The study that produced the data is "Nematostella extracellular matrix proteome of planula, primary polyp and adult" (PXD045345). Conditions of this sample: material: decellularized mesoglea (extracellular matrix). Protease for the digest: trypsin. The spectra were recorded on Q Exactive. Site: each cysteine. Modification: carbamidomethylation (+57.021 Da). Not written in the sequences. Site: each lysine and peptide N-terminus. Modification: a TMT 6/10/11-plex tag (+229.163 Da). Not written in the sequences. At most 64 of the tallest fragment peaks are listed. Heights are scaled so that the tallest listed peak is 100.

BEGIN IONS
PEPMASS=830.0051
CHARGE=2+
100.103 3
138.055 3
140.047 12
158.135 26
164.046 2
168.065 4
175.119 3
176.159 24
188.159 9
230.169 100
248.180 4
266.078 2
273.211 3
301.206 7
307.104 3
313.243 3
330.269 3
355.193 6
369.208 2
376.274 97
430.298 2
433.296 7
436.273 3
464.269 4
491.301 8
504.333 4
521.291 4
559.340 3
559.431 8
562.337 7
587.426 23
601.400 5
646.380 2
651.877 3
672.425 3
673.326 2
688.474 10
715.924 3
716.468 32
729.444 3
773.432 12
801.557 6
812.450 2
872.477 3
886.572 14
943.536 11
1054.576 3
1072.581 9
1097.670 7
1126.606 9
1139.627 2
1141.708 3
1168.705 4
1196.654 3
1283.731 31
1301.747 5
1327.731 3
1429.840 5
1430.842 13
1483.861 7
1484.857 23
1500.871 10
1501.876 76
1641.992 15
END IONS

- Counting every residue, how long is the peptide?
  9 residues.

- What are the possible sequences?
  #1 KELGPNADK, probability 0.99

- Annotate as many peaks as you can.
  y1 376.274, y2 491.301, y3 562.337, y5 773.432, y7 943.536, y8 1072.581, b1 587.426, b2 716.468, b4 886.572, b6 1097.670, b7 1168.705, b8 1283.731, y6-18 812.450, y8-18 1054.576, a1 559.431, a2 688.474, a3 801.557, whole tag 230.169

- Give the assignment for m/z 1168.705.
  Peak at m/z 1168.705, assigned b7: the first 7 residues (KELGPNA), charge 1+.